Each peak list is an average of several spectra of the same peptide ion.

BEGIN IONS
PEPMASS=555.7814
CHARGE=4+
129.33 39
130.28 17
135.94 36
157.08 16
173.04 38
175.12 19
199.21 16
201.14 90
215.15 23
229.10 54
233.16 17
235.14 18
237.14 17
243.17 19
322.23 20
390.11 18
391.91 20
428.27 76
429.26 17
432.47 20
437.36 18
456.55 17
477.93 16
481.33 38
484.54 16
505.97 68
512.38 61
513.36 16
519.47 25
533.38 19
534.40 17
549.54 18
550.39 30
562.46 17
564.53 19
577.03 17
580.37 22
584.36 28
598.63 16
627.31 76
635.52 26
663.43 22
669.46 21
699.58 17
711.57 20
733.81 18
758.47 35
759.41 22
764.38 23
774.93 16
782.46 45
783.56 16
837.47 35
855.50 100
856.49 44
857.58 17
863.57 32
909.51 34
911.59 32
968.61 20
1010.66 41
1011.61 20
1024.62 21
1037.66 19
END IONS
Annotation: 512.38 y4, 627.31 y5, 758.47 y6, 855.50 y7, 428.27 y7²⁺, 968.61 y8, 549.54 y9²⁺, 229.10 b2, 550.39 b5, 663.43 b6, 863.57 b8, 432.47 b8²⁺, 1010.66 b9, 505.97 b9²⁺, 562.46 b10²⁺, 1037.66 b18²⁺, 201.14 a2, 635.52 a6, 513.36 y4 13C, 759.41 y6 13C, 856.49 y7 13C, 1011.61 b9 13C
Interpretation: VEIAHIAEM[Oxidation]IELPMN[Deamidated]HVEK (prob. 0.99)
Modified residues: oxidation on M9 and deamidation on N15
Intensity explained: 49%
Backbone bonds with an ion: 12 of 18

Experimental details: The specimen is from Zea mays. Fragment ions were generated by HCD. Low-resolution MS/MS; allow 0.5 m/z on fragment masses.